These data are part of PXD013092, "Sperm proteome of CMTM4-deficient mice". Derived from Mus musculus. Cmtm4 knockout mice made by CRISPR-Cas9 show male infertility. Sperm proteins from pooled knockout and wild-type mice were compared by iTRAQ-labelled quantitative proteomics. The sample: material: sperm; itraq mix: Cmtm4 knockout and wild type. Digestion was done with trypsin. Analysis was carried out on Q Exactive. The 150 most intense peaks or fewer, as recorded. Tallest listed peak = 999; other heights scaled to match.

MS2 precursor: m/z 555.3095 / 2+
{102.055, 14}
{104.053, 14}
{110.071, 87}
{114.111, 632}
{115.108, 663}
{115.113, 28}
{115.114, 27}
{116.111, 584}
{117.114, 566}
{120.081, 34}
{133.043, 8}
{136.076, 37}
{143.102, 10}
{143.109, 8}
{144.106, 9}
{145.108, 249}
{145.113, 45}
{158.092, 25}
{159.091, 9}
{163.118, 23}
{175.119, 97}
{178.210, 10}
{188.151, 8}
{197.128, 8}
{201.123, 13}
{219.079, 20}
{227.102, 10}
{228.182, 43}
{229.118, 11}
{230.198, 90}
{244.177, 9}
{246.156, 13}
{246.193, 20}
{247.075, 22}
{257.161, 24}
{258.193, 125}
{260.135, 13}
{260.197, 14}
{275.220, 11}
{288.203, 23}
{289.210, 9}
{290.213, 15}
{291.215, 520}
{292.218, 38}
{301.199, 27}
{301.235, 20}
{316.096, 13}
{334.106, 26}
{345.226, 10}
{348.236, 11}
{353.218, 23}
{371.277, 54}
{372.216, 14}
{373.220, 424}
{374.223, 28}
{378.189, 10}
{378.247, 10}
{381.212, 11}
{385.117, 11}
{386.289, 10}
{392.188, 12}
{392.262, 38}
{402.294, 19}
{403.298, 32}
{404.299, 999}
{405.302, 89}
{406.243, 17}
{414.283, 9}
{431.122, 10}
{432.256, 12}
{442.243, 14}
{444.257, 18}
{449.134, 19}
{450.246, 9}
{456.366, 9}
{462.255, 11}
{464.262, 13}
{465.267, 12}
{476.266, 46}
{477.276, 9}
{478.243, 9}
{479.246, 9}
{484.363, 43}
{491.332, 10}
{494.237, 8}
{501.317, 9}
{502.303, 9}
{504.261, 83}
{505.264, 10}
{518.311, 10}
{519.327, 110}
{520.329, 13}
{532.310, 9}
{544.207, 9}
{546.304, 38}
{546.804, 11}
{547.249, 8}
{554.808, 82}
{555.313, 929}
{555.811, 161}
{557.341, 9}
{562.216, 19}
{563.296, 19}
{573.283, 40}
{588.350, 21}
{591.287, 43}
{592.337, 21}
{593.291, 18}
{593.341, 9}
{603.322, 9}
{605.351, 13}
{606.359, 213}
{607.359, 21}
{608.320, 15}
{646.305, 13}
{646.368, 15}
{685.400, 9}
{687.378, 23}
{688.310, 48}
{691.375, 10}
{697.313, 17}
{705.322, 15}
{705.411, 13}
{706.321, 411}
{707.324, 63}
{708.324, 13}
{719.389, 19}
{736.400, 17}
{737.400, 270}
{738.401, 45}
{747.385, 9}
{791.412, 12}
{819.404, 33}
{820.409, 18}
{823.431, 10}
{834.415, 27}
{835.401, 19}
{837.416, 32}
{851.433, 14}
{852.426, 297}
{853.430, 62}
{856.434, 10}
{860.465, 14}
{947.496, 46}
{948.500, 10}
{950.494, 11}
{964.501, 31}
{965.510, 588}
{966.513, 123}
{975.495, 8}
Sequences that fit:
* (+144.10)-LDMSDLK(+144.10) (confidence 0.99)
Mods: an iTRAQ 4-plex tag on the N-terminus and an iTRAQ 4-plex tag on K7
Elemental formula: C42[13C]6H84N10[15N]2O15S
Monoisotopic mass: 1108.6042 Da
Precursor mass error: +0.2 ppm
Explained intensity: 77%
Bonds covered: 6 of 6
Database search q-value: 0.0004
Observed mass: 1108.604 Da
Stretches of unproven order: none
Fragment matches: 104.053 (M immonium) | 114.111 (reporter ion) | 115.108 (reporter ion) | 115.113 (reporter ion) | 115.114 (reporter ion) | 116.111 (reporter ion) | 117.114 (reporter ion) | 145.108 (intact tag) | 201.123 (internal-DL-CO) | 219.079 (internal-MS) | 229.118 (internal-DL) | 230.198 (a(1)) | 247.075 (internal-DM) | 258.193 (b(1)) | 291.215 (y(1)) | 292.218 (y(1) M+1) | 316.096 (internal-DMS-H2O) | 334.106 (internal-DMS) | 345.226 (a(2)) | 373.220 (b(2)) | 374.223 (b(2) M+1) | 386.289 (y(2)-H2O) | 404.299 (y(2)) | 405.302 (y(2) M+1) | 449.134 (internal-DMSD) | 476.266 (a(3)) | 501.317 (y(3)-H2O) | 502.303 (y(3)-NH3) | 504.261 (b(3)) | 505.264 (b(3) M+1) | 519.327 (y(3)) | 520.329 (y(3) M+1) | 546.304 (precursor-H2O²⁺) | 546.804 (precursor-H2O²⁺ M+1) | 555.313 (precursor²⁺) | 555.811 (precursor²⁺ M+1) | 563.296 (a(4)) | 573.283 (b(4)-H2O) | 588.350 (y(4)-H2O) | 591.287 (b(4)) | 606.359 (y(4)) | 607.359 (y(4) M+1) | 688.310 (b(5)-H2O) | 706.321 (b(5)) | 707.324 (b(5) M+1) | 708.324 (b(5) M+2) | 719.389 (y(5)-H2O) | 737.400 (y(5)) | 738.401 (y(5) M+1) | 791.412 (a(6)) | 819.404 (b(6)) | 820.409 (b(6) M+1) | 834.415 (y(6)-H2O) | 835.401 (y(6)-NH3) | 852.426 (y(6)) | 853.430 (y(6) M+1)